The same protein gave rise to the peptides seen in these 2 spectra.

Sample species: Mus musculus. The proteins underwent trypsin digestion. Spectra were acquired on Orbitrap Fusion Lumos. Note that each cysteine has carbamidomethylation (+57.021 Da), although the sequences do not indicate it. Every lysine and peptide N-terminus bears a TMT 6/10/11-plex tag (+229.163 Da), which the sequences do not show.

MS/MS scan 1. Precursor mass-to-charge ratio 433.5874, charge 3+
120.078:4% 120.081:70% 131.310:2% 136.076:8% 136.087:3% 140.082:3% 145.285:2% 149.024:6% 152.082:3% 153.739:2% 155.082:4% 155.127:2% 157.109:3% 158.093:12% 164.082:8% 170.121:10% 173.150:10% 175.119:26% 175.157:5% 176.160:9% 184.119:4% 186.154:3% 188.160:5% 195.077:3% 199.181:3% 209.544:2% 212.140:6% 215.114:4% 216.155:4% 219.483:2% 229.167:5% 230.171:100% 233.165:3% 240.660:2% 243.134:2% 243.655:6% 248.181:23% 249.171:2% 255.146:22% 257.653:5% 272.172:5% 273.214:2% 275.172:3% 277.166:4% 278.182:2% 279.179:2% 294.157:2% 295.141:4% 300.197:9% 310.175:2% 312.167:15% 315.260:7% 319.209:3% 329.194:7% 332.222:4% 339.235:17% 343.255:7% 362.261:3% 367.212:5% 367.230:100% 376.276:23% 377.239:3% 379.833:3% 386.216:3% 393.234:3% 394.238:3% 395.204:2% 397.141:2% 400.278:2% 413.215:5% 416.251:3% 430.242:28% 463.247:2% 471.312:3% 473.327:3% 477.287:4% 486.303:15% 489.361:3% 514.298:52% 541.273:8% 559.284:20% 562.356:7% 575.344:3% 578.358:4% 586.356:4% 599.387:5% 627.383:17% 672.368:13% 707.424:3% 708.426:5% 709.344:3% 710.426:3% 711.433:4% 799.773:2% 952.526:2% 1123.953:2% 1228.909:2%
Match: HFLIETGPR
Est. probability: 0.99
Fragment matches: 120.081 immonium F, 155.082 int. GP, 157.109 y1-H2O, 158.093 y1-NH3, 175.119 y1, 184.119 b1++, 230.171 intact tag, 243.134 int. IE, 255.146 y2-NH3, 257.653 b2++, 272.172 y2, 312.167 y3-NH3, 329.194 y3, 339.235 a1, 367.230 b1, 393.234 y7++, 413.215 y4-NH3, 430.242 y4, 486.303 a2, 514.298 b2, 541.273 y5-H2O, 559.284 y5, 599.387 a3, 627.383 b3, 672.368 y6

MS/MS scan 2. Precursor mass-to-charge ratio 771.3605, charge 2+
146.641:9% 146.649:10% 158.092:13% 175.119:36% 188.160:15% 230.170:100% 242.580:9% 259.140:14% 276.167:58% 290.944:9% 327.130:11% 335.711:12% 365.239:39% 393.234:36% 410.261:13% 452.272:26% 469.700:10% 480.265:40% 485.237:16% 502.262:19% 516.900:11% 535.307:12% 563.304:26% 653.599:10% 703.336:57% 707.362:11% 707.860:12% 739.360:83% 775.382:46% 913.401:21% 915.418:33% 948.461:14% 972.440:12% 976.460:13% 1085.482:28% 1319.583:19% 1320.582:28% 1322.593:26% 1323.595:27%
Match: YSM[Oxidation]PDNSPETR
Est. probability: 0.99
Fragment matches: 158.092 y1-NH3, 175.119 y1, 230.170 intact tag, 259.140 y2-NH3, 276.167 y2, 327.130 int. PDN, 365.239 a1, 393.234 b1, 452.272 a2, 480.265 b2, 485.237 y4-NH3, 502.262 y4, 563.304 b3-CH4SO, 703.336 y6, 739.360 parent-CH4SO++, 775.382 b5-CH4SO, 915.418 y8, 976.460 b7-CH4SO, 1085.482 y10-CH4SO

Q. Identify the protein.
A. Tensin-1 (Tns1, E9Q0S6).